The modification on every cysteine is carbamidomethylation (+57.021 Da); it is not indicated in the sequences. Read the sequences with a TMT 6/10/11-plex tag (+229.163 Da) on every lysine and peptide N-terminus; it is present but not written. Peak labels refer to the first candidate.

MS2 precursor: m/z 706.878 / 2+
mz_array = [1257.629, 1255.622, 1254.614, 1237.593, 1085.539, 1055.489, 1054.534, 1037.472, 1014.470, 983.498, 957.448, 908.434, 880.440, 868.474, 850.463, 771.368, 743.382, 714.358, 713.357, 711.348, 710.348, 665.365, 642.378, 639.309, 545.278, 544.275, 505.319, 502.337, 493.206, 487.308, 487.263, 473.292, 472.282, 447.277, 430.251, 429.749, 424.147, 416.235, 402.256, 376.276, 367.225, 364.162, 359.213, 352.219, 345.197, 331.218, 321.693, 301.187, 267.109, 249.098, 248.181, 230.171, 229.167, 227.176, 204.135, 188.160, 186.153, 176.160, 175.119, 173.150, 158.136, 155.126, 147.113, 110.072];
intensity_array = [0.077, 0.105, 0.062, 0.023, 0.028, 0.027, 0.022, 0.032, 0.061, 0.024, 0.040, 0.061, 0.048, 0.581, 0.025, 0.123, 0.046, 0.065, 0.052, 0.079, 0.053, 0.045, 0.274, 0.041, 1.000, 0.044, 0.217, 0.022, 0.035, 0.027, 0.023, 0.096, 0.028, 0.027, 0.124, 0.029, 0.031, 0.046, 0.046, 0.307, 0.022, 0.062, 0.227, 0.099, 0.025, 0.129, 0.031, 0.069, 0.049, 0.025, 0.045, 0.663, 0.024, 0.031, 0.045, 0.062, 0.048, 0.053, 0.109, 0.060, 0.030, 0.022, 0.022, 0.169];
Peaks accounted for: {"immonium H": 110.07, "tag ion": 230.17, "int(EH-18)": 249.10, "int(EH)": 267.11, "a1": 331.22, "b1": 359.21, "int(PEH)": 364.16, "y1": 376.28, "a2": 402.26, "b2": 430.25, "y2-18": 487.31, "int(PEHE)": 493.21, "y2": 505.32, "b3": 545.28, "y3": 642.38, "a5": 743.38, "b5": 771.37, "y5-18": 850.46, "y5": 868.47, "a6": 880.44, "b6": 908.43, "y6": 983.50, "b7": 1037.47, "y7": 1054.53}
ID: EADPEHEK, confident, 99%
Mods: only the fixed ones
Monoisotopic mass: 1411.7349 Da
Share of listed intensity explained: 69%
Bond coverage: 6 of 7
Source protein: Calpastatin (Cast, P51125)
Location: 523-530
Precursor neutral mass: 1411.741 Da
Stretches of unproven order: P4-E5

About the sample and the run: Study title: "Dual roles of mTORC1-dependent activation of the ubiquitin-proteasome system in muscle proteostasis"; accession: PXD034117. Taxon: Mus musculus. Digestion was done with trypsin. Acquisition was done on Q Exactive HF.